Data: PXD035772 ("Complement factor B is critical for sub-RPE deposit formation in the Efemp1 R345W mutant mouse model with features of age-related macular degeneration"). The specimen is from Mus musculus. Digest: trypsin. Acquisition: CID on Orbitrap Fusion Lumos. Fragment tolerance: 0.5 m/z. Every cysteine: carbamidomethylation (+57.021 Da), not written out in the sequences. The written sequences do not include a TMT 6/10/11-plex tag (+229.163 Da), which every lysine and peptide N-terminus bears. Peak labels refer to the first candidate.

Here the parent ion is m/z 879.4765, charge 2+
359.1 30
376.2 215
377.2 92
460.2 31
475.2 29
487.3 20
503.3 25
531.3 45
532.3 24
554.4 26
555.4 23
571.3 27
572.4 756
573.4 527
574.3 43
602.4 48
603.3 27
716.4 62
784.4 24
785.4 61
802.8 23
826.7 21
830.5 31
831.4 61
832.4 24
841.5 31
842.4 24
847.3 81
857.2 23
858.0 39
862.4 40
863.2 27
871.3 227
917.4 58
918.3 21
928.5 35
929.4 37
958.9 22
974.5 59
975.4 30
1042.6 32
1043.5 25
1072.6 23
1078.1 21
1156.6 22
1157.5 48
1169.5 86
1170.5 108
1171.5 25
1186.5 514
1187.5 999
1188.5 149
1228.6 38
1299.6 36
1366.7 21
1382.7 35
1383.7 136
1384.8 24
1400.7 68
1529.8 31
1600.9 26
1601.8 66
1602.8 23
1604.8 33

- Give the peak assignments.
  359.1: b(1) | 376.2: y(1) | 460.2: b(2) | 475.2: y(2) | 503.3: a(3) | 531.3: b(3) | 554.4: y(3)-H2O | 572.4: y(3) | 602.4: b(4) | 716.4: b(5) | 784.4: y(5) | 830.5: b(6) | 841.5: y(6) | 871.3: precursor-NH3++ | 917.4: b(7) | 918.3: b(7) M+1 | 928.5: y(7) | 974.5: b(8) | 975.4: b(8) M+1 | 1042.6: y(8) | 1156.6: y(9) | 1169.5: b(10)-NH3 | 1186.5: b(10)

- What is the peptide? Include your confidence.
  1) ETAANNSGPDPVK [0.99]

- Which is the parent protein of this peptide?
  MAP7 domain-containing protein 1 (Map7d1, A2AJI0), residues 740 to 752.

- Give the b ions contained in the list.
  b1, b2, b3, b4, b5, b6, b7, b8 and b10.

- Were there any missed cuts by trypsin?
  Zero.